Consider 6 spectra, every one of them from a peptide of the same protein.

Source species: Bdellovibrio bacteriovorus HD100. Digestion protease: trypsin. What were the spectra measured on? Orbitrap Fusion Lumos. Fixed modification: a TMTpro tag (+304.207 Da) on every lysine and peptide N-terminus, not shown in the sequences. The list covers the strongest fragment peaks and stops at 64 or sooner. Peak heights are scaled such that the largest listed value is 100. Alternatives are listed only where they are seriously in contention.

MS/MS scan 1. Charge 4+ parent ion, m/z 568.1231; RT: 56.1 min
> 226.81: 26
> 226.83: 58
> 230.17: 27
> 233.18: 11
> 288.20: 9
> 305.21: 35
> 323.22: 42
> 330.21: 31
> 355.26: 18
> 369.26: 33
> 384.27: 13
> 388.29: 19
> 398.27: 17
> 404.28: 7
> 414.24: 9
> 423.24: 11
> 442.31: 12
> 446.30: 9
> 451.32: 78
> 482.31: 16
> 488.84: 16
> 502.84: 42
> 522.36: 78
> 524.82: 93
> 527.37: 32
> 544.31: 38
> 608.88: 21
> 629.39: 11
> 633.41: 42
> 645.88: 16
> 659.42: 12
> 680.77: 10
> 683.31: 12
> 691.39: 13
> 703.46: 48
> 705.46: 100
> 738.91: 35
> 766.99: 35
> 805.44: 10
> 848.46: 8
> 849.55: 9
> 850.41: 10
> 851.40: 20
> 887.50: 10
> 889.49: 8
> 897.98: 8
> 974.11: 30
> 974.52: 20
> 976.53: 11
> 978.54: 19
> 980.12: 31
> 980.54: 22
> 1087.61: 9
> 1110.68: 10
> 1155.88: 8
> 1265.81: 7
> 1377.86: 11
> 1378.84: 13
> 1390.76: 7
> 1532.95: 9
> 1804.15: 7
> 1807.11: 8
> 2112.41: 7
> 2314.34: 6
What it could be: {"KPGLPDAVKK": "very strong, 99%"}
Annotated peaks: {"305.21": "cleaved tag", "369.26": "b1 2+", "442.31": "y2 2+", "446.30": "b3 2+", "451.32": "y1", "502.84": "b4 2+", "527.37": "y4 2+", "608.88": "b6 2+", "633.41": "y6 2+", "766.99": "y9 2+", "1265.81": "y6"}

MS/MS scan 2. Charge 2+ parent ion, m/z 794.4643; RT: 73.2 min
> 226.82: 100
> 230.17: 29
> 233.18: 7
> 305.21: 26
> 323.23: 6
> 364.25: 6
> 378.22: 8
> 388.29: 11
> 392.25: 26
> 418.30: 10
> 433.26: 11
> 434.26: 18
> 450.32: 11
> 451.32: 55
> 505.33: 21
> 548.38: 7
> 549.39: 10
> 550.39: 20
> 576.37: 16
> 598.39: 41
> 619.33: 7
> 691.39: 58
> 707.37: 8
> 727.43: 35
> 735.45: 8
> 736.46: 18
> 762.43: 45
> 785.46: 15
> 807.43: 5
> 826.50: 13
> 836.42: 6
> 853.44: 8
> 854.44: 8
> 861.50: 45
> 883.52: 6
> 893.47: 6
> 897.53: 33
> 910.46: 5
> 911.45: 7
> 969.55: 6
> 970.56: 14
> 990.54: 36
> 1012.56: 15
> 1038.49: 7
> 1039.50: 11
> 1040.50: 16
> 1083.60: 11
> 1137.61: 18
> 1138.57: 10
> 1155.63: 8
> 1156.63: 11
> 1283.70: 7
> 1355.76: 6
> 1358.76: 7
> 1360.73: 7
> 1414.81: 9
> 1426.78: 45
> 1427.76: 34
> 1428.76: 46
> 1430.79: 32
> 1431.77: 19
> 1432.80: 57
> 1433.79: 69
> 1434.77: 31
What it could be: {"SLADAVEFK": "very strong, 99%"}
Annotated peaks: {"305.21": "cleaved tag", "364.25": "a1", "392.25": "b1", "451.32": "y1", "505.33": "b2", "548.38": "a3", "576.37": "b3", "598.39": "y2", "691.39": "b4", "727.43": "y3", "762.43": "b5", "785.46": "precursor-H2O 2+", "826.50": "y4", "861.50": "b6", "897.53": "y5", "990.54": "b7", "1012.56": "y6", "1083.60": "y7", "1137.61": "b8"}
Probably mixed in: EWSFGEVK (2+, m/z 795.44): y2 550.39, b3 707.37, b4 854.44, y5 883.52, b5 911.45, b6 1040.50, y7 1156.63

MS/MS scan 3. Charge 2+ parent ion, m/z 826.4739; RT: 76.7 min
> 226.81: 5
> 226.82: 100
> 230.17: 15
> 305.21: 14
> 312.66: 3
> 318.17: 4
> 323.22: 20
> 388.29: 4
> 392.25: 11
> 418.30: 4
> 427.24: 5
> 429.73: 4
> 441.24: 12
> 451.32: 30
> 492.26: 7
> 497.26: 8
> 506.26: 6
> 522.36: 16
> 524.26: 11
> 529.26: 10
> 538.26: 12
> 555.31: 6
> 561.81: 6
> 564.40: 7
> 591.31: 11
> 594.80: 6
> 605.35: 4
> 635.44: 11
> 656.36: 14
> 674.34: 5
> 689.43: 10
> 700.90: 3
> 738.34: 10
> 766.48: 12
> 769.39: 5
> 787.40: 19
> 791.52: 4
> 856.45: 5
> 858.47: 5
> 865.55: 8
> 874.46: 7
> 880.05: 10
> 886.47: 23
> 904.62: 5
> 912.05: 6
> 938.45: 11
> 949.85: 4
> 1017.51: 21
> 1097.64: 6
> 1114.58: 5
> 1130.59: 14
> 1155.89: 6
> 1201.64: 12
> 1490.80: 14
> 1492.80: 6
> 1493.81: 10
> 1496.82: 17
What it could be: {"SYTMVMLAK": "very strong, 99%"}
Annotated peaks: {"305.21": "cleaved tag", "392.25": "b1", "451.32": "y1", "522.36": "y2", "555.31": "b2", "635.44": "y3", "656.36": "b3", "766.48": "y4", "769.39": "b4-H2O", "787.40": "b4", "858.47": "a5", "865.55": "y5", "886.47": "b5", "1017.51": "b6", "1097.64": "y7", "1130.59": "b7", "1201.64": "b8"}

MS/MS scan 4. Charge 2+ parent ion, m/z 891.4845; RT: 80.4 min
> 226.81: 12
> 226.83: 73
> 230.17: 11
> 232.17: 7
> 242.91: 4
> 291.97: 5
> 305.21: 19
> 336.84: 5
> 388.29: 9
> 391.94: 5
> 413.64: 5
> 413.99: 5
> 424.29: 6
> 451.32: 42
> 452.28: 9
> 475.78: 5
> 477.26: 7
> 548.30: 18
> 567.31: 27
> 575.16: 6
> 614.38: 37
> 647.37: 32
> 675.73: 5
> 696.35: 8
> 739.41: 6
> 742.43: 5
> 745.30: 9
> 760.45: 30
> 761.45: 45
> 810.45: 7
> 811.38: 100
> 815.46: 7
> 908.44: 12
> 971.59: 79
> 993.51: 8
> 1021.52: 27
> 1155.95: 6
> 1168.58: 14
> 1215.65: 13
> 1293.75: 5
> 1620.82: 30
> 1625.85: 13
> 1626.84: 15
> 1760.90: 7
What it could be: {"FDEDPIFYK": "very strong, 99%"}
Annotated peaks: {"305.21": "cleaved tag", "424.29": "a1", "451.32": "y1", "452.28": "b1", "567.31": "b2", "614.38": "y2", "696.35": "b3", "761.45": "y3", "811.38": "b4", "908.44": "b5", "971.59": "y5", "1021.52": "b6", "1168.58": "b7", "1215.65": "y7"}

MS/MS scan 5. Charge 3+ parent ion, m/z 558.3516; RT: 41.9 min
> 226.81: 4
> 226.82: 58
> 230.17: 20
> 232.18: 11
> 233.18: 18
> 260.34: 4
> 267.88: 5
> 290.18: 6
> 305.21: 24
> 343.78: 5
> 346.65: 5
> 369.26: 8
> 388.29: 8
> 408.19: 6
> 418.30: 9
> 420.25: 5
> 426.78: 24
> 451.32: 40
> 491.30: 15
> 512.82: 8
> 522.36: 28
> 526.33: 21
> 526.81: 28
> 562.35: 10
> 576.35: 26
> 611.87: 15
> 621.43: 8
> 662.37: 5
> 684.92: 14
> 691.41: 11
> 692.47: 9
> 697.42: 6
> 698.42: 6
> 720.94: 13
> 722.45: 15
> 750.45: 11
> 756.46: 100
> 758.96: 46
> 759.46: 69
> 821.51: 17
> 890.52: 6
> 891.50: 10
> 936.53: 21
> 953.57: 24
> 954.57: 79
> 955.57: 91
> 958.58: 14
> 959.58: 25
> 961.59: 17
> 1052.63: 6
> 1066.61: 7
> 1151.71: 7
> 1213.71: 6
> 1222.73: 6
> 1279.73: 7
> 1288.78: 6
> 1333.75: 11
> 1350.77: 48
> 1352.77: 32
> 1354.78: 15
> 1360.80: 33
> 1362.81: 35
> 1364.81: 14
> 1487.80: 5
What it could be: {"KDEAVAK": "very strong, 99%"}
Annotated peaks: {"305.21": "cleaved tag", "369.26": "b1 2+", "426.78": "b2 2+", "451.32": "y1", "491.30": "b3 2+", "522.36": "y2", "526.81": "b4 2+", "576.35": "b5 2+", "611.87": "b6 2+", "621.43": "y3", "692.47": "y4", "821.51": "y5", "936.53": "y6", "1052.63": "b4", "1151.71": "b5", "1222.73": "b6"}

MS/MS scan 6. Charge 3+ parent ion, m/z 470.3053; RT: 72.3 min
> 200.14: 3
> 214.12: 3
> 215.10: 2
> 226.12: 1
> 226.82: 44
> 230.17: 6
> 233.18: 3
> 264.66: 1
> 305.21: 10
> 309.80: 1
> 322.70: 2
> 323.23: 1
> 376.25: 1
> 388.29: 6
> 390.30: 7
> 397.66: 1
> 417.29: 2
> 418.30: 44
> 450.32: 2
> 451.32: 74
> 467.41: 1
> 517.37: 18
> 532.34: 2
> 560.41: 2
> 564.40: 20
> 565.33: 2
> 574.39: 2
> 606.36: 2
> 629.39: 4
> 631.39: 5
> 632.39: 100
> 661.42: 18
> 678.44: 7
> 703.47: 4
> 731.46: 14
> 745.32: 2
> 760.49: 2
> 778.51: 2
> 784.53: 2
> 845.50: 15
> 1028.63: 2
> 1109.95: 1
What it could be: {"LVDVNLK": "very strong, 98%"}
Annotated peaks: {"214.12": "internal-VN", "215.10": "internal-VD", "305.21": "cleaved tag", "390.30": "a1", "418.30": "b1", "451.32": "y1", "517.37": "b2", "564.40": "y2", "632.39": "b3", "661.42": "y3-NH3", "678.44": "y3", "703.47": "a4", "731.46": "b4", "760.49": "y4-NH3", "845.50": "b5"}

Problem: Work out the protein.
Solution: Type I restriction enzyme endonuclease subunit (hsdR, Q6MH63).

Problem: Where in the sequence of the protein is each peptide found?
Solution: KPGLPDAVKK (168-177), SYTMVMLAK (348-356), SLADAVEFK (357-365), KDEAVAK (480-486), LVDVNLK (869-875), FDEDPIFYK (922-930).

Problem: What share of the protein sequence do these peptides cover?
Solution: Residues covered: 51; residues in the protein: 1075; coverage: 5%.